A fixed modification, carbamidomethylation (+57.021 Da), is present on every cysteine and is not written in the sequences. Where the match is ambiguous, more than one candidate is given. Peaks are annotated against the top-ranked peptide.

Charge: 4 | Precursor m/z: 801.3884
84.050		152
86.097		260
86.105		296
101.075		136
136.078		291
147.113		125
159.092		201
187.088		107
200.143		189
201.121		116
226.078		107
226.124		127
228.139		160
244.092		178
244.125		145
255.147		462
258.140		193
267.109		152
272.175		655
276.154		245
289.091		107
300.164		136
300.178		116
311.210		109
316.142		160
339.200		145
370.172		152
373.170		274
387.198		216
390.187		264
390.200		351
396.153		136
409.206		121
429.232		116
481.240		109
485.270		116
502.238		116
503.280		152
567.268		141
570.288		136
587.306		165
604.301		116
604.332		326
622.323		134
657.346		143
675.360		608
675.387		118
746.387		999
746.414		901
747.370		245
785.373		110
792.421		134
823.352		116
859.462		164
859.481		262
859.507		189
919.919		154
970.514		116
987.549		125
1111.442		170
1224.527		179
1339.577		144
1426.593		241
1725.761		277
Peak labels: y1 (147.11) | y2 (276.15) | y3 (390.20) | y4 (503.28) | y5 (604.33) | y6 (675.36) | y7 (746.41) | y8 (859.48) | y9 (987.55) | b3 (387.20) | b4 (502.24) | b14 (1725.76) | b15 2+ (919.92) | y2-H2O (258.14) | y3-NH3 (373.17) | y3-NH3 2+ (187.09) | y4-H2O (485.27) | y5-NH3 (587.31) | y6-H2O (657.35) | y9-NH3 (970.51) | a2 (272.18) | int(NE) (244.09) | int(EH) (267.11) | int(EHE) (396.15) | int(LSDL) (429.23) | imm. L/I (86.10) | imm. Y (136.08) | imm. W (159.09)
Call: WLSDLCQEQGIEHEIIYTQIAATINEK [very strong]
Monoisotopic mass: 3201.5652 Da
Bond coverage: 13 of 26
Measured neutral mass: 3201.524 Da

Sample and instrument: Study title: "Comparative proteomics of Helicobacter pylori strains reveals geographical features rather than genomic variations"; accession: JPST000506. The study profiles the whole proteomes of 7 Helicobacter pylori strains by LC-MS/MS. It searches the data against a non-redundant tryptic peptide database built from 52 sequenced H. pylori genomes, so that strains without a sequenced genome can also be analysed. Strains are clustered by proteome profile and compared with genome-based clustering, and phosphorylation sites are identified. Recorded for this sample: organism: Helicobacter pylori. Proteins were proteolysed with trypsin.